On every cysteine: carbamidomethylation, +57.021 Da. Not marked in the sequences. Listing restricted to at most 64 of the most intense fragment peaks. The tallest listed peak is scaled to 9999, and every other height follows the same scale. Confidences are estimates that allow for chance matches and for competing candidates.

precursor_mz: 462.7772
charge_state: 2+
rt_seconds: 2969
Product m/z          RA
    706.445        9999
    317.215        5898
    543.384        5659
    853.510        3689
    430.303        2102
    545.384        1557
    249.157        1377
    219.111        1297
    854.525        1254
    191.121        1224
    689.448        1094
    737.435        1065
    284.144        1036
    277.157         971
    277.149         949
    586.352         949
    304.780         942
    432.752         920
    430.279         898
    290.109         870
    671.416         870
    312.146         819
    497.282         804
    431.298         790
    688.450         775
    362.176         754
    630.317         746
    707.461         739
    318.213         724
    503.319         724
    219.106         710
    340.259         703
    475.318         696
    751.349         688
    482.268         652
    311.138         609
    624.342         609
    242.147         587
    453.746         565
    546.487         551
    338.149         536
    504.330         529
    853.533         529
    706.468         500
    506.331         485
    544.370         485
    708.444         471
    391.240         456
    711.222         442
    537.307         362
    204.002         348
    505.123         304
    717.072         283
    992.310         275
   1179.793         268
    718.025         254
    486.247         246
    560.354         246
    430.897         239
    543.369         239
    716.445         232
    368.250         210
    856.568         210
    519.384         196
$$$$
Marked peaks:
317.215 y3
430.303 y4
543.384 y5
706.445 y6
853.510 y7
219.111 b2
191.121 a2
311.138 int. FY
340.259 int. IIL
503.319 int. YIIL
537.307 int. FYII
Proposed peptide: AFYIILGK
Confidence: firm
Formula: C47H73N9O10
Theoretical neutral mass: 923.5480 Da
Precursor error: -8.9 ppm
Intensity explained: 49%
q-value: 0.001
Order taken from the database: L6-K8

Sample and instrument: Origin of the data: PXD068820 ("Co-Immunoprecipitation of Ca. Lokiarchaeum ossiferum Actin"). This one is from Candidatus Lokiarchaeum ossiferum. Experimental condition: material: formaldehyde-crosslinked cell lysate; treatment: anti-Lokiactin antibody pull-down; extract: immunoprecipitation, on-bead digest. The digest was prepared with trypsin. Instrument of acquisition: timsTOF HT.